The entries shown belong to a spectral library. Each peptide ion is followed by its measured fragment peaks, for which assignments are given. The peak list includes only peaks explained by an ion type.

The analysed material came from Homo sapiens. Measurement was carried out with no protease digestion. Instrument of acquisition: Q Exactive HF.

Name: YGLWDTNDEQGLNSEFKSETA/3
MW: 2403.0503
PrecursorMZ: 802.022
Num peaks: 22
191.103 568 y2
202.083 66 NS internal
217.083 268 DT internal
221.092 303 b2
276.171 129 FK internal
331.124 142 DTN internal
334.177 129 b3
520.255 291 b4
535.272 133 y5
635.284 173 b5
664.330 74 y6-H2O
682.340 536 y6
811.379 113 y7
880.404 99 y8-H2O
898.413 495 y8
965.397 464 b8
995.440 141 y9-NH3
1012.460 999 y9
1182.572 103 y11
1222.504 107 b10
1262.496 132 b11-NH3
1279.518 511 b11
Posterior probability: 99%

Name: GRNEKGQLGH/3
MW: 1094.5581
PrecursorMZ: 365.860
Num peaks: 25
84.045 99 imm(E-H2O)
84.081 514 imm(K-NH3)
86.097 110 imm(L/I)
101.071 28 imm(Q)
102.055 46 imm(E)
110.072 699 imm(H)
156.077 999 y1
186.087 59 GQ internal
195.088 31 y2-H2O
197.103 130 b2-NH3
213.098 439 y2
214.130 109 b2
300.178 50 a3
321.670 147 b6^2
326.182 227 y3
328.172 255 b3
360.185 138 parent-NH3^3
377.190 28 b7-NH3^2
429.220 419 a4
437.215 131 y4-NH3
457.215 478 b4
511.264 345 y5
624.322 206 b6-H2O
642.329 43 b6
1095.564 616 parent
Posterior probability: 99%